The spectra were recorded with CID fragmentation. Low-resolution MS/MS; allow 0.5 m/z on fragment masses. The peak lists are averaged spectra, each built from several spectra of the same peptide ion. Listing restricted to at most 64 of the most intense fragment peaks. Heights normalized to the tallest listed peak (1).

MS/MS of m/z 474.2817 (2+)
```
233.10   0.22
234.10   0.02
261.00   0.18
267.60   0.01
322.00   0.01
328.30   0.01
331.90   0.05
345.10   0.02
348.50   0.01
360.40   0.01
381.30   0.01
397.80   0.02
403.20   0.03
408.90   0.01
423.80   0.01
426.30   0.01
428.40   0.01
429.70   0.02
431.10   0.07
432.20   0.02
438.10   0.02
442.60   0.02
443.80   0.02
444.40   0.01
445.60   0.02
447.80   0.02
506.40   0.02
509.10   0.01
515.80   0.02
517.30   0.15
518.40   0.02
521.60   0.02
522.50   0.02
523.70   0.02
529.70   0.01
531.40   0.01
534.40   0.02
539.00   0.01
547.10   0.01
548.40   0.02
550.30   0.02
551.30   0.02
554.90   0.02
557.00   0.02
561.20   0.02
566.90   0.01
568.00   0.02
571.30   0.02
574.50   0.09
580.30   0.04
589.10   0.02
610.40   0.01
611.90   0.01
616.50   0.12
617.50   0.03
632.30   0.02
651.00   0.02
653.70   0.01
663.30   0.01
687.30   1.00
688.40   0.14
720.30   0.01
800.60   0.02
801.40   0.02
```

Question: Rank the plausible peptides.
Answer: FIAVGEAIK
Estimated confidence: almost certain, 99%

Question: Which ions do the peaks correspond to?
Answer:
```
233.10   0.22 a2+
234.10   0.02 unknown
261.00   0.18 b2+
267.60   0.01 unknown
322.00   0.01 unknown
328.30   0.01 unknown
331.90   0.05 unknown
345.10   0.02 unknown
348.50   0.01 unknown
360.40   0.01 unknown
381.30   0.01 unknown
397.80   0.02 unknown
403.20   0.03 a4+
408.90   0.01 unknown
423.80   0.01 unknown
426.30   0.01 unknown
428.40   0.01 unknown
429.70   0.02 unknown
431.10   0.07 b4+
432.20   0.02 b4+ 13C
438.10   0.02 unknown
442.60   0.02 unknown
443.80   0.02 unknown
444.40   0.01 unknown
445.60   0.02 unknown
447.80   0.02 unknown
506.40   0.02 unknown
509.10   0.01 unknown
515.80   0.02 unknown
517.30   0.15 y5+
518.40   0.02 y5+ 13C
521.60   0.02 unknown
522.50   0.02 unknown
523.70   0.02 unknown
529.70   0.01 unknown
531.40   0.01 unknown
534.40   0.02 unknown
539.00   0.01 unknown
547.10   0.01 unknown
548.40   0.02 unknown
550.30   0.02 unknown
551.30   0.02 unknown
554.90   0.02 unknown
557.00   0.02 unknown
561.20   0.02 unknown
566.90   0.01 unknown
568.00   0.02 unknown
571.30   0.02 unknown
574.50   0.09 unknown
580.30   0.04 unknown
589.10   0.02 unknown
610.40   0.01 unknown
611.90   0.01 unknown
616.50   0.12 y6+
617.50   0.03 y6+ 13C
632.30   0.02 unknown
651.00   0.02 unknown
653.70   0.01 unknown
663.30   0.01 unknown
687.30   1.00 y7+
688.40   0.14 unknown
720.30   0.01 unknown
800.60   0.02 unknown
801.40   0.02 unknown
```

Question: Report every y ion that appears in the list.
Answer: y5, y6 and y7.

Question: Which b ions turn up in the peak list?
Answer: b2 and b4.